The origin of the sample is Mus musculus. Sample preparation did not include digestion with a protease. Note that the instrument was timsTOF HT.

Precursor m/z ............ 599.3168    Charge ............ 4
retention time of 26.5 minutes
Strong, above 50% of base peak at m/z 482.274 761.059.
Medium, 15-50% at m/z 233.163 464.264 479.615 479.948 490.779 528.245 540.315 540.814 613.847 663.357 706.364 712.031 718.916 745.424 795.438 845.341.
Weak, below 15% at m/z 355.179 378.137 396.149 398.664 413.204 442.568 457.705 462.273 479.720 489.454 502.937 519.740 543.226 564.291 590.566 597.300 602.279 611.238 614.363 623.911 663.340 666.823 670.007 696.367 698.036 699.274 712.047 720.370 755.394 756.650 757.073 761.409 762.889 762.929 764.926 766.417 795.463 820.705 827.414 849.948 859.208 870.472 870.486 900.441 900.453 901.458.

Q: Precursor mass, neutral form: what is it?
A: 2393.238 Da, the result of (m/z minus 1.00728) times 4.

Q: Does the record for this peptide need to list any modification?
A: No.

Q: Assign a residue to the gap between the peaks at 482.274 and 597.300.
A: Measured gap 115.026 versus residue mass 115.027: a match to aspartate (D).

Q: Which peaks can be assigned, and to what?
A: 482.274 (y4), 597.300 (y5 +D), 696.367 (y6 +V), 795.438 (y7 +V), 462.273 (y8^2 +K), 490.779 (y9^2 +G), 540.315 (y10^2 +V), 613.847 (y11^2 +F), 718.916 (y13^2 +PL), 479.615 (y13^3), 712.031 (y19^3), 761.059 (y20^3 +F), 479.720 (b8^2), 528.245 (b9^2 +P), 849.948 (b15^2), 464.264 (y4-18), 233.163 (a2), 413.204 (int VDPT), 479.948 (y13^3 M+1), 540.814 (y10^2 M+1)

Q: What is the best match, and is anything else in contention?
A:
1. IFEEHSQSPLFVGKVVDPTHK	99%

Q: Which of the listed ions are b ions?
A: b8, b9 and b15.

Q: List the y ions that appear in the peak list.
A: y4, y5, y6, y7, y8, y9, y10, y11, y13, y19 and y20.

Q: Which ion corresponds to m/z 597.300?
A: That peak, m/z 597.300, is y5: the last 5 residues (DPTHK), charge 1+.